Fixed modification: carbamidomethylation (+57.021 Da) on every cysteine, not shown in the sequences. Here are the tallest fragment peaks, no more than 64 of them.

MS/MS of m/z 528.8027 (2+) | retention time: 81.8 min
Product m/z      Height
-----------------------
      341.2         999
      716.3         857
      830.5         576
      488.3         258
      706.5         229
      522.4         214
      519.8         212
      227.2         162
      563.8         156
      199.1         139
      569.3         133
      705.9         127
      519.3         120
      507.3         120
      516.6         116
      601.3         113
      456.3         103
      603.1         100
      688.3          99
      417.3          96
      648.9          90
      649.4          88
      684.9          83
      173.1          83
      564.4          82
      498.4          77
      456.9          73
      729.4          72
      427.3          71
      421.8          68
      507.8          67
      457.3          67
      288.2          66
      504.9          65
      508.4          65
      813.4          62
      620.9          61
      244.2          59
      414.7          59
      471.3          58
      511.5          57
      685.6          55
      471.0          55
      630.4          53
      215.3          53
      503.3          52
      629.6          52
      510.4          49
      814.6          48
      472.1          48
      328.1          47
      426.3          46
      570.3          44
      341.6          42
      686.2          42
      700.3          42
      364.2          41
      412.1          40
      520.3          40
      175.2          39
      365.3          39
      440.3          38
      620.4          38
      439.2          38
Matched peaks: 175.2 (y1+), 199.1 (a2+), 227.2 (b2+), 288.2 (y2+), 341.2 (b3+), 417.3 (y3+), 439.2 (b4-NH3+), 456.3 (b4+), 471.3 (y4-NH3+), 488.3 (y4+), 519.8 (prec-H2O++), 569.3 (b5+), 570.3 (b5+ isotope), 601.3 (y5+), 716.3 (y6+), 813.4 (y7-NH3+), 830.5 (y7+)
Putative peptide: LLNDLAELR [almost certain]
PTMs: none | Monoisotopic mass: 1055.5975 Da | Mass error: -6.3 ppm | Bonds covered: 7 of 8 | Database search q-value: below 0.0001 | Species: Prymnesium parvum | Observed mass: 1055.591 Da | Order not fixed by the main ion series: none

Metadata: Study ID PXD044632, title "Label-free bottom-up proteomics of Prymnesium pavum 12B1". Organism: Prymnesium parvum. Sample conditions: strain: 12B1; material: lyophilized cell pellet; extract: tryptic peptides (urea/SDS lysate). The peptides result from digestion with trypsin. The measurements used Orbitrap Fusion as the mass spectrometer and CID for fragmentation. Expect fragment mass errors of up to 0.5 m/z.